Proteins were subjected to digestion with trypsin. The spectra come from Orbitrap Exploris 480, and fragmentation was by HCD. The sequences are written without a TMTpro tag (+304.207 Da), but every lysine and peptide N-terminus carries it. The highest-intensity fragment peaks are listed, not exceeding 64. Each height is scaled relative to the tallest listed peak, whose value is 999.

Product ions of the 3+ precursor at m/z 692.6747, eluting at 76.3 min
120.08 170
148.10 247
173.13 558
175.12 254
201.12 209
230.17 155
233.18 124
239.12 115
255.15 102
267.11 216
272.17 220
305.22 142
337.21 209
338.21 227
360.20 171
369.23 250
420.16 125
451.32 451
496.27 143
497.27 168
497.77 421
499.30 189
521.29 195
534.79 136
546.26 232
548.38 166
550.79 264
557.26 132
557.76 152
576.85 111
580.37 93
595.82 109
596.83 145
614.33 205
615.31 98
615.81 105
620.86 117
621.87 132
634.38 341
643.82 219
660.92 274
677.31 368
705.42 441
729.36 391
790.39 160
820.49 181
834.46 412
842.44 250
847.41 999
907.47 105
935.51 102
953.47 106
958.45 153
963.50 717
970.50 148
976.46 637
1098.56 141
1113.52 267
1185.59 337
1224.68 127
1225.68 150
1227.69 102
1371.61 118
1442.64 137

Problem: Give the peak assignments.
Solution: 173.13: int SL-CO, 175.12: y1, 201.12: int SL, 239.12: int EH-CO, 267.11: int EH, 305.22: intact tag, 360.20: y3, 521.29: b2, 546.26: y5, 550.79: b7^2+, 557.26: y10^2+, 557.76: y10^2+ isotope, 615.31: b8^2+, 615.81: b8^2+ isotope, 634.38: b3, 643.82: b9^2+, 677.31: y6, 705.42: b4, 790.39: y7, 834.46: b5, 847.41: y8, 935.51: a6, 958.45: y9-H2O, 963.50: b6, 976.46: y9, 1113.52: y10, 1371.61: y12, 1442.64: y13

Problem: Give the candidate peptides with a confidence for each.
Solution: ESLAEEHEGLMGEGQR
Conf.: 0.99